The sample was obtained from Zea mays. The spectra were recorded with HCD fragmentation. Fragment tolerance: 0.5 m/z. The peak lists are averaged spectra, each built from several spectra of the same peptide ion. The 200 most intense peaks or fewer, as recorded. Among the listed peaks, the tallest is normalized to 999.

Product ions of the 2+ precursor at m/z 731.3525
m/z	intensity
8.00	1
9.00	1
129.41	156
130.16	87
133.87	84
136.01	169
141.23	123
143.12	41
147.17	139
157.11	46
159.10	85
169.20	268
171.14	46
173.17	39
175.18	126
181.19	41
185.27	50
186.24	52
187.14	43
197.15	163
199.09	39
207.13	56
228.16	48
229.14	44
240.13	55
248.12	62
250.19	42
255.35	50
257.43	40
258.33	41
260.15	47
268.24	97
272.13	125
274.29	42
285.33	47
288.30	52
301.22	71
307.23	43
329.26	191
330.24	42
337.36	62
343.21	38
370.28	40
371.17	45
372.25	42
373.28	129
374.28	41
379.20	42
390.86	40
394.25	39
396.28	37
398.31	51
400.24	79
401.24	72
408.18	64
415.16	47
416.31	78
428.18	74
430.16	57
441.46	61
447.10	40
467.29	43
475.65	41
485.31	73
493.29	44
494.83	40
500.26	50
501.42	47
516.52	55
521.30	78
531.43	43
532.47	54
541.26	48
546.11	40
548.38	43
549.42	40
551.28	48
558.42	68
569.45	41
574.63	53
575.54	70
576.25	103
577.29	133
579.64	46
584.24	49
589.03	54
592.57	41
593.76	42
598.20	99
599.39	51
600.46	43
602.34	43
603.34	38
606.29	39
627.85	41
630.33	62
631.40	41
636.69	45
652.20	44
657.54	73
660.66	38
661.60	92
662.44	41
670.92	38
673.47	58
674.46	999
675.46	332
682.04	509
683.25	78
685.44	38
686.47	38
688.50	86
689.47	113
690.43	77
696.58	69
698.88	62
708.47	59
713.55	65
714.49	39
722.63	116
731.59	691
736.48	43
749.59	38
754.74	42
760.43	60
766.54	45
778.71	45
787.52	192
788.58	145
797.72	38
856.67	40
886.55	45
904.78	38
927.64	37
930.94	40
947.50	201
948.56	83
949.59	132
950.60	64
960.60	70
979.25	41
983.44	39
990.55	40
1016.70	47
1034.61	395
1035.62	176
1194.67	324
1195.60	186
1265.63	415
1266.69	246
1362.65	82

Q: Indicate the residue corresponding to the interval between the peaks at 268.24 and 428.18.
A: Observed difference: 159.94. Matching residue: cysteine (C) with carbamidomethylation. Residue mass: 160.03.

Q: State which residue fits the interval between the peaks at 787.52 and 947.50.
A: Spacing 159.98 -> cysteine (C) with carbamidomethylation, residue mass 160.03.

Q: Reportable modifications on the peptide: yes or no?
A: Yes, as follows: carbamidomethylation on C4 and carbamidomethylation on C6.

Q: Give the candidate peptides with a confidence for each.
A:
- VPAC[Carbamidomethyl]SC[Carbamidomethyl]LPGFTPR	very high

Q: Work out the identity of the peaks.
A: a2 169.20, y1 175.18, b2 197.15, a3 240.13, b3-H2O 250.19, b3 268.24, y2 272.13, y3 373.28, y3 isotope 374.28, a4 400.24, b4 428.18, y5 577.29, y6 674.46, y6 isotope 675.46, y12 2+ 682.04, precursor-H2O 2+ 722.63, y7 787.52, y8 947.50, y8 isotope 948.56, y9 1034.61, y9 isotope 1035.62, y10 1194.67, y10 isotope 1195.60, y11 1265.63, y11 isotope 1266.69, y12 1362.65